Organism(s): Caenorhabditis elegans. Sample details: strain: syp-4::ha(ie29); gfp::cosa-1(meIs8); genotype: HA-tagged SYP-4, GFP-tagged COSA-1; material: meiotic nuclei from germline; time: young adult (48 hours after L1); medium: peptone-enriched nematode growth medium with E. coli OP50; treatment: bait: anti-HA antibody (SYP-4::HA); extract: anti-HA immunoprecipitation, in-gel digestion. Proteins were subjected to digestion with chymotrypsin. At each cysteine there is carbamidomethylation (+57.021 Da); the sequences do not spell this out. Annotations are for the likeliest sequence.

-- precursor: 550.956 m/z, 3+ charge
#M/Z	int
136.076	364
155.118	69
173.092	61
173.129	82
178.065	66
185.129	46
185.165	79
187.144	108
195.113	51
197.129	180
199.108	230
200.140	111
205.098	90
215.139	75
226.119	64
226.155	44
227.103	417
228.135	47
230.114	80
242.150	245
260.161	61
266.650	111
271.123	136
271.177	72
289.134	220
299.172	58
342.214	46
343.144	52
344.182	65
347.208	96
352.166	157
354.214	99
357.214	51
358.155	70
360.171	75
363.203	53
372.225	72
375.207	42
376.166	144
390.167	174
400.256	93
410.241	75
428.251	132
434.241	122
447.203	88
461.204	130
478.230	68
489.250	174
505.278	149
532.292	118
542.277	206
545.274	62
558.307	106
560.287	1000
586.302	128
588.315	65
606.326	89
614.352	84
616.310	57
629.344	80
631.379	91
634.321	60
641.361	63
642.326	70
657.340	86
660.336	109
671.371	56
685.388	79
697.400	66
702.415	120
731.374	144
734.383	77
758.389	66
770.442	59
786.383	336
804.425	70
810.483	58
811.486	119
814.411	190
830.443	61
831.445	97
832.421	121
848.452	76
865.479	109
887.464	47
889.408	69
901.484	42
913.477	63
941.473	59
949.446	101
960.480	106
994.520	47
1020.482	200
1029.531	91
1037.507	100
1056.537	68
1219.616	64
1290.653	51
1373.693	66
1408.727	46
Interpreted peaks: 260.161 = y2 +QL | 631.379 = y6 | 702.415 = y7 +A | 865.479 = y8 +Y | 994.520 = y9 +E | 289.134 = b2 +CK | 376.166 = b3 +S | 489.250 = b4 +L | 560.287 = b5 +A | 657.340 = b6 +P | 786.383 = b7 +E | 949.446 = b8 +Y | 1020.482 = b9 +A | 1219.616 = b11 +KA | 1290.653 = b12 +A | 242.150 = y2-H2O | 344.182 = y3-NH3 | 614.352 = y6-NH3 | 685.388 = y7-NH3 | 848.452 = y8-NH3 | 629.344 = y12-H2O^2 | 271.123 = b2-H2O | 358.155 = b3-H2O | 542.277 = b5-H2O | 1373.693 = b13-H2O | 532.292 = a5 | 758.389 = a7 | 271.177 = int(AKA) | 342.214 = int(AKAA) | 363.203 = int(YAK) | 372.225 = int(KAAT) | 390.167 = int(PEY) | 400.256 = int(KSLA) | 434.241 = int(YAKA) | 461.204 = int(APEY) | 660.336 = int(PEYAKA) | 136.076 = immonium Y
Peptide: CKSLAPEYAKAATQL [near certain, 99%]
PTMs: only the fixed ones
Calculated mass: 1649.8447 Da
Backbone bonds with an ion: 11 of 14
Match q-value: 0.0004
Protein: Protein disulfide-isomerase 2 (pdi-2, Q17770)
Residues: 55-69
Organism: Caenorhabditis elegans
Termini: one end was not made by the enzyme
Residues the ladder does not order: C1-K2, K10-A11, Q14-L15